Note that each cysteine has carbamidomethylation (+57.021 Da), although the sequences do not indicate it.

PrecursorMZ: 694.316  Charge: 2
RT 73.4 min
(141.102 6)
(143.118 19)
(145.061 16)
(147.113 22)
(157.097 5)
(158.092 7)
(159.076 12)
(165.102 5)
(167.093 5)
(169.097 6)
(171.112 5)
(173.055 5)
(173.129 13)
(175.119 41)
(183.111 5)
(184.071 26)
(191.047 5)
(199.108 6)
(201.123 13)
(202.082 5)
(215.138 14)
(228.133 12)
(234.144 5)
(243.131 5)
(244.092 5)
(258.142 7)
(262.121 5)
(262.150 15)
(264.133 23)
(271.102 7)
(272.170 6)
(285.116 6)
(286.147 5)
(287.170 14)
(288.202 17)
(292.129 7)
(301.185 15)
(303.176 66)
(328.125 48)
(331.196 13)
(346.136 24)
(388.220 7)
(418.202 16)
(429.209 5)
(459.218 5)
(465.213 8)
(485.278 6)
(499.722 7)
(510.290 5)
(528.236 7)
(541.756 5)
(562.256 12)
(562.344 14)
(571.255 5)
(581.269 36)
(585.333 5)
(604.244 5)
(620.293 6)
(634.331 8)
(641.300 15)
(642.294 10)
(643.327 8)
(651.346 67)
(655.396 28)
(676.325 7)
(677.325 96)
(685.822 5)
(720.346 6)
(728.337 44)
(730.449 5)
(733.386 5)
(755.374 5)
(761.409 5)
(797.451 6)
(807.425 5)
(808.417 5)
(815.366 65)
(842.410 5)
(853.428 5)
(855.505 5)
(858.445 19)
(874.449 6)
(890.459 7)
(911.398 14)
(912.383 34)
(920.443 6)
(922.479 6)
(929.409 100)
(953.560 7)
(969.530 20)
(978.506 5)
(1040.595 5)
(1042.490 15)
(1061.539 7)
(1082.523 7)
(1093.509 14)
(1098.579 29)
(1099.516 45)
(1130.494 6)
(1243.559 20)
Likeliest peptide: [+43.0058]-TGSGLNSFYDQR (prob. 99%)
Modifications: carbamylation on the N-terminus; Formula: C58H86N18O22; Calculated monoisotopic mass: 1386.6164 Da; Matched intensity: 47%; Observed mass: 1386.617 Da
Marked peaks: 175.12 y1, 303.18 y2, 418.20 y3, 581.27 y4, 728.34 y5, 815.37 y6, 929.41 y7, 465.21 y7++, 1042.49 y8, 1099.52 y9, 1243.56 y11, 145.06 b1, 202.08 b2, 346.14 b4, 459.22 b5, 158.09 y1-NH3, 286.15 y2-NH3, 911.40 y7-H2O, 912.38 y7-NH3, 541.76 y9-NH3++, 184.07 b2-H2O, 271.10 b3-H2O, 328.13 b4-H2O, 143.12 GL-CO internal, 171.11 GL internal, 228.13 LN internal, 244.09 DQ internal, 258.14 SGL internal

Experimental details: The sample was sourced from Homo sapiens. Conditions of this sample: strain: NB4; material: cells; medium: RPMI-1640; method: label-free nanoLC-MS/MS, Q Exactive, Top10 HCD. Enzyme: trypsin. Fragmentation = HCD.